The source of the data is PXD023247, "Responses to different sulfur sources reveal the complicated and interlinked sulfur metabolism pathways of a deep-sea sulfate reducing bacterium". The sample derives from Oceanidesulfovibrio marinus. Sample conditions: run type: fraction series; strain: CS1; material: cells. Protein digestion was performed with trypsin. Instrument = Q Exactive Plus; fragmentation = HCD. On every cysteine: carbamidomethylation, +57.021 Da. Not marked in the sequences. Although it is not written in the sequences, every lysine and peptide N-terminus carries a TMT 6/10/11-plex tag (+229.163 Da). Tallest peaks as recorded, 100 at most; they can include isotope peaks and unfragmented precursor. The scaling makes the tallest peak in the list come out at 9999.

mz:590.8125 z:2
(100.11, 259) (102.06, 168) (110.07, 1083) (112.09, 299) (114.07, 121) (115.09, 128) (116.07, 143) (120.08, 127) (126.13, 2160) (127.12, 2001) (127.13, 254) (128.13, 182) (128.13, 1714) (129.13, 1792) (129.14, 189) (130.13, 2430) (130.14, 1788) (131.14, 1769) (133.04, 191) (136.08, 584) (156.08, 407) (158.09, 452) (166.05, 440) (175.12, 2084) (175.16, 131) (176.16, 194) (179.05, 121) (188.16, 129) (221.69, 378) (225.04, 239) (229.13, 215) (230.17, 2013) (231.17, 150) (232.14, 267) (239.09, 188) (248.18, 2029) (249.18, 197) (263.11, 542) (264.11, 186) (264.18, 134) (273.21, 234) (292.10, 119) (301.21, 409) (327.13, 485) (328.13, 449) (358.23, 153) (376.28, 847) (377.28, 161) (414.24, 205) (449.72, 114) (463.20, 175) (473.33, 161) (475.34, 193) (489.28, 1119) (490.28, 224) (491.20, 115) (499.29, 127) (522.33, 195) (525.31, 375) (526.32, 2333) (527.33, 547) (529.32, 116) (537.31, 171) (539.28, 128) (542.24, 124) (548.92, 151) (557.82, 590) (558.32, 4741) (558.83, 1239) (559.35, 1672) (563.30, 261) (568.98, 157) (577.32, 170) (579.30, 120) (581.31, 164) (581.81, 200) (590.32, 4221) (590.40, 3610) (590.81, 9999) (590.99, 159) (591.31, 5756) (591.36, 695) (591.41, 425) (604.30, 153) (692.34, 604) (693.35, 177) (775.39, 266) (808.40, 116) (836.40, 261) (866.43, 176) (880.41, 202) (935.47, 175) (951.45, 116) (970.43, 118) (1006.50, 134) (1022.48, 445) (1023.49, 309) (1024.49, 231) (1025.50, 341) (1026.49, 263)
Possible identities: {"AFEDGSVAR": "confident"}
Elemental formula: C48[13C]4H82N13[15N]O17; Precursor mass error: +1.5 ppm; Bonds covered: 6 of 8; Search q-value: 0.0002; Residues the ladder does not order: F2-E3, G5-S6
Annotated peaks:
102.06  imm. E
112.09  imm. R-NH3
120.08  imm. F
126.13  tag reporter
127.12  tag reporter
127.13  tag reporter
128.13  tag reporter
128.13  tag reporter
129.13  tag reporter
129.14  tag reporter
130.13  tag reporter
130.14  tag reporter
131.14  tag reporter
158.09  y1-NH3
175.12  y1
229.13  y2-NH3
230.17  tag ion
231.17  tag ion 13C
273.21  a1
301.21  b1
414.24  y4-H2O
489.28  y5
490.28  y5 13C
577.32  b3
581.81  parent-H2O++
590.81  parent++
591.31  parent++ 13C
604.30  y6
692.34  b4
693.35  b4 13C
808.40  a6
836.40  b6
880.41  y8
935.47  b7
1006.50  b8